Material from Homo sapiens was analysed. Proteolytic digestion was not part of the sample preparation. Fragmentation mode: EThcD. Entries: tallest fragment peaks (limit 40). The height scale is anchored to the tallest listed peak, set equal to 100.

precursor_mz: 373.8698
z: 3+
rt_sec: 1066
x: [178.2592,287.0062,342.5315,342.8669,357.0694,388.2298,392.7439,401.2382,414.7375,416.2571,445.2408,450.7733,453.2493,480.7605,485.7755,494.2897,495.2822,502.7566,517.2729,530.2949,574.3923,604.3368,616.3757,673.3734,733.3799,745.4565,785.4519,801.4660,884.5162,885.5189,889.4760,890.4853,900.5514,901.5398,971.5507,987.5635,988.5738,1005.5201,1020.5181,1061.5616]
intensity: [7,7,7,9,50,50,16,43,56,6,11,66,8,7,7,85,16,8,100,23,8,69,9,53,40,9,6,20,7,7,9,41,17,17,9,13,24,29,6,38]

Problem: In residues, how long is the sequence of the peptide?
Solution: Length: 9 residues.

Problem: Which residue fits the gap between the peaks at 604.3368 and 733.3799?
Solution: The step is 129.0431; glutamate (E) has residue mass 129.0426 and matches it.

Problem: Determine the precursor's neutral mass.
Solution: (m/z − 1.00728) × 3 = 1118.588 Da.

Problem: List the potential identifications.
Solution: VDRERKVSM
Match confidence: 99%

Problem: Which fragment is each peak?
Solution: {"y7^2": 453.25, "y8 +D": 1020.52, "z5": 604.34, "z6 +E": 733.38, "z7 +R": 889.48, "z7^2": 445.24, "z8^2 +D": 502.76, "b8^2": 485.78, "c3 +VDR": 388.23, "c4 +E": 517.27, "c5 +R": 673.37, "c6 +K": 801.47, "c6^2": 401.24, "c7 +V": 900.55, "c7^2": 450.77, "c8 +S": 987.56, "c8^2": 494.29, "z7+1": 890.49, "z8+1": 1005.52}

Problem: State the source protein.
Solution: Casein kinase I isoform epsilon (CSNK1E, P49674), residues 370 to 378.